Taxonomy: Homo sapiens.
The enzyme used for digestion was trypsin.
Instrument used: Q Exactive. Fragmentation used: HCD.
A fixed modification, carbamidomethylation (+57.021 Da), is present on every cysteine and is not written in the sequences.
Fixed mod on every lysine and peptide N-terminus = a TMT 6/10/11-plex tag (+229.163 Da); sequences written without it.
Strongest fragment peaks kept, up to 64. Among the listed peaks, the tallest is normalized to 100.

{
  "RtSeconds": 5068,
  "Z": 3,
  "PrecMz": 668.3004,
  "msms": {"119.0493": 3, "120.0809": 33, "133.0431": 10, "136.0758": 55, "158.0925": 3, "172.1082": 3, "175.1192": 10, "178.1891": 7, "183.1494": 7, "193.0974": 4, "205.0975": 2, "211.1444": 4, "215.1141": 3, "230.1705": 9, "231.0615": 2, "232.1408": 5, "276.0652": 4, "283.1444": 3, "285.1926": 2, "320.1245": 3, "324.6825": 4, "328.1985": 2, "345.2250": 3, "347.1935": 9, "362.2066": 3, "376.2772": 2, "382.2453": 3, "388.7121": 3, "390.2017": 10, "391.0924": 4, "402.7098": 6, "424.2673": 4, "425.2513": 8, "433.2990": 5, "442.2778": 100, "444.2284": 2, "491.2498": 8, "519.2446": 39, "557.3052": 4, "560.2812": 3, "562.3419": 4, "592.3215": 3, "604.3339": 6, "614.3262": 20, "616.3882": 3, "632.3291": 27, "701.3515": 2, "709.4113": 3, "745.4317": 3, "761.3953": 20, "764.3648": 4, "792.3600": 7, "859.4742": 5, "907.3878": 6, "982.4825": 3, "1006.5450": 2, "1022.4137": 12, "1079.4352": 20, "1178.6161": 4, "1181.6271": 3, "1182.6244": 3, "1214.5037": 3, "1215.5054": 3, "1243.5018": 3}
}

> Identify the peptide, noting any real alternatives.
CELCDDGYFGDPLGR [99%]

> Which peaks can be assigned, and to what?
mz,ion
442.28,y_4
136.08,imm Y
519.24,b_2
120.08,imm F
632.33,b_3
1079.44,b_7
614.33,y_6
761.40,y_7
1022.41,b_6
390.20,b_1
175.12,y_1
133.04,imm C(cam)
230.17,cleaved tag
425.25,y_4-NH3
792.36,b_4
183.15,internal PL-CO
907.39,b_5
604.33,a_3
232.14,y_2
391.09,internal CDD
211.14,internal PL
424.27,y_4-H2O
276.07,internal CD
557.31,y_5
764.36,a_4
362.21,a_1
320.12,internal FGD
215.11,y_2-NH3
345.23,y_3
158.09,y_1-NH3
205.10,internal FG
231.06,internal DD
328.20,y_3-NH3
Looks chimeric with: SSVLENFVGR (2+), giving y_5 592.32, b_4 616.39, b_5 745.43, b_6 859.47, b_7 1006.55